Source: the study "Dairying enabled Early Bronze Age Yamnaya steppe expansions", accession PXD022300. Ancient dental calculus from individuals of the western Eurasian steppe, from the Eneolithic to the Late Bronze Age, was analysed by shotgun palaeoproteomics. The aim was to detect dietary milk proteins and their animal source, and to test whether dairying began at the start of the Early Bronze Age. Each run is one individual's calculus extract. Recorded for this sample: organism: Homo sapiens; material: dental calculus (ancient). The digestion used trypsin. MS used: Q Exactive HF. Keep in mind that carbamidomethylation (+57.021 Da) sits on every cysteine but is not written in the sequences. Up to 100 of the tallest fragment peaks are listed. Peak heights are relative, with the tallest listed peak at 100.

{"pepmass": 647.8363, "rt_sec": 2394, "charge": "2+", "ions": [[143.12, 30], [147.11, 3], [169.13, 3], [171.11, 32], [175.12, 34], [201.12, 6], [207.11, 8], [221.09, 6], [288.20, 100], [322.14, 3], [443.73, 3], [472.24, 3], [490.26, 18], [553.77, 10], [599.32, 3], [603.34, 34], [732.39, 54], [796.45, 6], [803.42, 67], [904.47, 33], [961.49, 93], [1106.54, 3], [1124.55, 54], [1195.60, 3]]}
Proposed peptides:
  VAYGTAELSDLR | very high, 99%
Modifications: none; Formula: C56H91N15O20; Theoretical neutral mass: 1293.6565 Da; Matched intensity: 96%; Bonds covered: 9 of 11; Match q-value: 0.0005; Precursor neutral mass: 1293.658 Da; Residues the ladder does not order: V1-A2, S9-D10
Assigned peaks: 288.20 (y2) | 961.49 (y9) | 803.42 (y7) | 732.39 (y6) | 1124.55 (y10) | 175.12 (y1) | 603.34 (y5) | 904.47 (y8) | 171.11 (b2) | 143.12 (a2) | 490.26 (y4) | 553.77 (y10-H2O^2+) | 221.09 (int(YG)) | 201.12 (int(LS)) | 443.73 (y8-H2O^2+) | 1106.54 (y10-H2O) | 472.24 (y4-H2O) | 322.14 (int(YGT))